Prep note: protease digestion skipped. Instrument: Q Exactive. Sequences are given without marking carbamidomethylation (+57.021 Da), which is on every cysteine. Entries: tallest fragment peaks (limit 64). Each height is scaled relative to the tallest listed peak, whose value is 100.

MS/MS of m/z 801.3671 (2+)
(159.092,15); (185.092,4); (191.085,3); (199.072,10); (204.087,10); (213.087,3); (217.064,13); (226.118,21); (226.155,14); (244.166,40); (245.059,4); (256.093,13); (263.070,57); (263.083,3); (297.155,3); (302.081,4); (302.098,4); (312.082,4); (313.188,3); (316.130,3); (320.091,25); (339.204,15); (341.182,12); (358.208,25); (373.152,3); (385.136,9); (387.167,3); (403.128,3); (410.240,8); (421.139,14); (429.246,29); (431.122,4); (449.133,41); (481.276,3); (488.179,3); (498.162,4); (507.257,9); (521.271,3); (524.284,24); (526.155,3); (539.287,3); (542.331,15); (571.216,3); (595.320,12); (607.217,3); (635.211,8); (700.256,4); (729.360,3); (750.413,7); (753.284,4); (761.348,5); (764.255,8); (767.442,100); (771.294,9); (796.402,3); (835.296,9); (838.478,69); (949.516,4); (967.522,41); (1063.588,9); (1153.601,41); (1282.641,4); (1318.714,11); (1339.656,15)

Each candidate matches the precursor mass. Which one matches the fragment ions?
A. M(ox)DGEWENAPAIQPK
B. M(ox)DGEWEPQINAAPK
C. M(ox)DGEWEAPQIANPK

C; M(ox)DGEWEAPQIANPK. Matched fragment ions of the b and y series: 11 for A, 11 for B and 16 for C.

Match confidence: 0.99
Fragment ions: 159.092 [imm W] | 199.072 [b2-CH4SO] | 226.118 [int(PQ)] | 226.155 [y2-H2O] | 244.166 [y2] | 245.059 [b2-H2O] | 256.093 [b3-CH4SO] | 263.070 [b2] | 297.155 [int(APQ)] | 302.081 [b3-H2O] | 302.098 [int(DGE)] | 313.188 [int(QIA)] | 316.130 [int(EW)] | 320.091 [b3] | 339.204 [int(PQI)] | 341.182 [y3-NH3] | 358.208 [y3] | 373.152 [int(GEW)] | 385.136 [b4-CH4SO] | 387.167 [int(WEA)] | 410.240 [int(APQI)] | 421.139 [a4] | 429.246 [y4] | 431.122 [b4-H2O] | 449.133 [b4] | 488.179 [int(DGEW)] | 524.284 [int(PQIAN)] | 542.331 [y5] | 571.216 [b5-CH4SO] | 607.217 [a5] | 635.211 [b5] | 700.256 [b6-CH4SO] | 750.413 [y7-NH3] | 764.255 [b6] | 767.442 [y7] | 771.294 [b7-CH4SO] | 835.296 [b7] | 838.478 [y8] | 949.516 [y9-H2O] | 967.522 [y9] | 1153.601 [y10] | 1282.641 [y11] | 1339.656 [y12]